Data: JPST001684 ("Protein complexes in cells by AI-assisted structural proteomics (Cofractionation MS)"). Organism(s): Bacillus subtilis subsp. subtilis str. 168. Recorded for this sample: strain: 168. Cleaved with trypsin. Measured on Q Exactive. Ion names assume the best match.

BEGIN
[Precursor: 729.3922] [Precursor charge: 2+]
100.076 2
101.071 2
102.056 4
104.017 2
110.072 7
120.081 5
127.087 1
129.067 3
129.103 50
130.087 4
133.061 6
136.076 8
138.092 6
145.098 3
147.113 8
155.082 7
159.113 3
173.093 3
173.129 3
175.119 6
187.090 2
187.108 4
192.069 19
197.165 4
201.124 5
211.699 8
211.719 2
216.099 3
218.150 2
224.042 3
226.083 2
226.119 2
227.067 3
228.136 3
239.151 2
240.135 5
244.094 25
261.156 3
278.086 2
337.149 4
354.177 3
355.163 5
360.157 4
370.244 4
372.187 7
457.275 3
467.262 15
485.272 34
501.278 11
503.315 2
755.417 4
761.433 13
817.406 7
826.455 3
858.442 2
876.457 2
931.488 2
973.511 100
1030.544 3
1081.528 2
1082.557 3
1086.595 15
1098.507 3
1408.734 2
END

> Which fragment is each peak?
175.12 is y1; 501.28 is y5; 761.43 is y7; 876.46 is y8; 973.51 is y9; 1086.60 is y10; 244.09 is b2; 372.19 is b3; 485.27 is b4; 858.44 is y8-H2O; 226.08 is b2-H2O; 227.07 is b2-NH3; 354.18 is b3-H2O; 355.16 is b3-NH3; 467.26 is b4-H2O; 216.10 is a2; 457.28 is a4; 129.07 is internal AG; 145.10 is internal TA-CO; 155.08 is internal TA-H2O; 173.09 is internal TA; 360.16 is internal PDF; 370.24 is internal QKL; 101.07 is imm Q; 120.08 is imm F

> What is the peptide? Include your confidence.
DQKLPDFIPTAGR 0.99

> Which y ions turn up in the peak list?
y1, y5, y7, y8, y9 and y10.

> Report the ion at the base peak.
That's y9 at m/z 973.511, in other words the last 9 residues (PDFIPTAGR), charge 1+.

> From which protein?
GTPase HflX (hflX, P94478), residues 323 to 335.